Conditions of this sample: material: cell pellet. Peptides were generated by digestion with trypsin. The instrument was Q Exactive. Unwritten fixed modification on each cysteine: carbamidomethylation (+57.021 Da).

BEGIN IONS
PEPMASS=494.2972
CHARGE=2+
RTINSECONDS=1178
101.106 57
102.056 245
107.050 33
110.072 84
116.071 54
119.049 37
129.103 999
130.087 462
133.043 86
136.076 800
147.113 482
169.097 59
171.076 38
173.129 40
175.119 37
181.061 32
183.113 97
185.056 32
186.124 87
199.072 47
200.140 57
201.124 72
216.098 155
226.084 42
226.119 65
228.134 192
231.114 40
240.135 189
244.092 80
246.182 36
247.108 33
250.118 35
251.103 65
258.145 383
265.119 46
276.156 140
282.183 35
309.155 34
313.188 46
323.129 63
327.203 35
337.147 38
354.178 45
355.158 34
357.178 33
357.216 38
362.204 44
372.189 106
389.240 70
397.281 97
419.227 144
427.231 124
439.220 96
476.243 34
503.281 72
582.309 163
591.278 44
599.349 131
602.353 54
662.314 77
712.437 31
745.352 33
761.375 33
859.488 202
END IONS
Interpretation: KGTVVNIEK, probability 0.99
Calculated monoisotopic mass: 986.5760 Da | Precursor mass error: +3.8 ppm | Bonds covered: 7 of 8 | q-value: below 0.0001
Fragment ions:
101.106	a1
102.056	immonium E
129.103	y1-H2O
130.087	y1-NH3
147.113	y1
169.097	b2-NH3
186.124	b2
258.145	y2-H2O
276.156	y2
313.188	int VVN
357.178	int NIE
357.216	int GTVV
389.240	y3
503.281	y4
599.349	b6
602.353	y5
712.437	b7
859.488	y8
Probably mixed in: LNVADNSGAK (2+), giving b2 228.134, b3 327.203, y4 362.204, y6 591.278, y7 662.314, y8 761.375